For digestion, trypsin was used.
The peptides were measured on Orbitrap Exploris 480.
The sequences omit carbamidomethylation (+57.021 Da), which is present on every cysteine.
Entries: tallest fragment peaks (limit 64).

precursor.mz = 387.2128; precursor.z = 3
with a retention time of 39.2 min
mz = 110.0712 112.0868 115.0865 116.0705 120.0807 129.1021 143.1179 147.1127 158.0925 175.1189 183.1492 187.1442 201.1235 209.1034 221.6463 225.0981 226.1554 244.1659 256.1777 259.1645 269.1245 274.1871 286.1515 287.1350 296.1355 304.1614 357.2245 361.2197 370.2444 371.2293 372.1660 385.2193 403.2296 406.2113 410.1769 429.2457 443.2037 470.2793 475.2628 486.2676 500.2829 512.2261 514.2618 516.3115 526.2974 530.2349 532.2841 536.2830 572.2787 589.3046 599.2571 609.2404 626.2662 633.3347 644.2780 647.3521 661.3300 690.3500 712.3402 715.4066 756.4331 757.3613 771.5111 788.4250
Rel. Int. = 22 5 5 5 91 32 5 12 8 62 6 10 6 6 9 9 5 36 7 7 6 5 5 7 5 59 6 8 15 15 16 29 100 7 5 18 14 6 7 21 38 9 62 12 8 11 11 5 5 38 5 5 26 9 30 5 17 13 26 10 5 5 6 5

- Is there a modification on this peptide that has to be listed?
  Modifications to report: none.

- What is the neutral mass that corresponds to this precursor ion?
  Take the m/z, subtract 1.00728, multiply what remains by 3, and you get 1158.617 Da.

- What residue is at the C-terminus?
  It is arginine (R).

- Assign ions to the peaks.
  y1 +R (175.1189), y2 +V (274.1871), y3 +S (361.2197), y4 +N (475.2628), y5 +G (532.2841), y6 +G (589.3046), y7 +T (690.3500), b4 (470.2793), y1-NH3 (158.0925), y2-H2O (256.1777), y6-NH3 (572.2787), y6-H2O++ (286.1515), Imm-R-NH3 (112.0868)

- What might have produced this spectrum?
  KMPITGGNSVR [0.99]

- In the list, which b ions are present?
  b4.

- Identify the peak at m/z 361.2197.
  For m/z 361.2197, the assignment is y3: the last 3 residues (SVR), charge 1+.